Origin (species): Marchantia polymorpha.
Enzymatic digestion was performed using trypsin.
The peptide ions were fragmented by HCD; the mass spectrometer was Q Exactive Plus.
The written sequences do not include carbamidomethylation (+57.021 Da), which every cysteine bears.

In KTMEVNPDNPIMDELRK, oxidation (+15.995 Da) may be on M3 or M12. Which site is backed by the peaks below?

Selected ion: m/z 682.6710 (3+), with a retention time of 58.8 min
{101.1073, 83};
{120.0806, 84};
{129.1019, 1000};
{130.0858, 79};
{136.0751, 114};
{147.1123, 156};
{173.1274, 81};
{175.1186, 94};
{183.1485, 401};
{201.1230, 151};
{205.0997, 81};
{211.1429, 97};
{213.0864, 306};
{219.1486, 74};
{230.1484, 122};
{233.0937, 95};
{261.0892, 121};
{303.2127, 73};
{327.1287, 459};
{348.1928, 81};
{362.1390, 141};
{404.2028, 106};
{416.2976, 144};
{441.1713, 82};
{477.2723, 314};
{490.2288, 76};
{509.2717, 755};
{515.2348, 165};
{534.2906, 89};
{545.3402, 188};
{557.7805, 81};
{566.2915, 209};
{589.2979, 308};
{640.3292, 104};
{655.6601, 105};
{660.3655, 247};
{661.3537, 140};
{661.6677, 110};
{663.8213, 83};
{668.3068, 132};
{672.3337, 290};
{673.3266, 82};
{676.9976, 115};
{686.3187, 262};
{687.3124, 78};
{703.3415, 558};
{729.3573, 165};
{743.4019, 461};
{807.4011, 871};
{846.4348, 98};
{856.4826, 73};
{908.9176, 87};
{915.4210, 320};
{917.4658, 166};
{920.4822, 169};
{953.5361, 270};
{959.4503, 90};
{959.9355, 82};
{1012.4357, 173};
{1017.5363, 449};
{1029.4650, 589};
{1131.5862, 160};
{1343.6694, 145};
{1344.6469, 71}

Localized to M12: KTMEVNPDNPIM(ox)DELRK. What is seen for y8++ at 509.2717, y6 at 807.4011 and b9 at 1029.4650 fits M12 and does not fit M3.

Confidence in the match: very high, 99%
Interpreted peaks: 101.1073 [a1], 129.1019 [y1-H2O], 130.0858 [y1-NH3], 147.1123 [y1], 183.1485 [PI-CO internal], 205.0997 [TM-CO internal], 211.1429 [PI internal], 213.0864 [PD internal], 230.1484 [b2], 233.0937 [TM internal], 261.0892 [ME internal], 303.2127 [y2], 327.1287 [NPD internal], 362.1390 [TME internal], 404.2028 [y6++], 416.2976 [y3], 441.1713 [NPDN internal], 477.2723 [y8-CH4SO++], 490.2288 [b4], 509.2717 [y8++], 515.2348 [b9++], 534.2906 [y9-CH4SO++], 545.3402 [y4], 557.7805 [y9-NH3++], 566.2915 [y9++], 589.2979 [b5], 640.3292 [y11-CH4SO++], 660.3655 [y5], 663.8213 [y11-NH3++], 672.3337 [y11++], 676.9976 [precursor-NH3+++], 686.3187 [b6-NH3], 703.3415 [b6], 729.3573 [y12++], 743.4019 [y6-CH4SO], 807.4011 [y6], 856.4826 [y7-CH4SO], 908.9176 [y15++], 915.4210 [b8], 920.4822 [y7], 953.5361 [y8-CH4SO], 959.4503 [y16++], 1012.4357 [b9-NH3], 1017.5363 [y8], 1029.4650 [b9], 1131.5862 [y9], 1343.6694 [y11]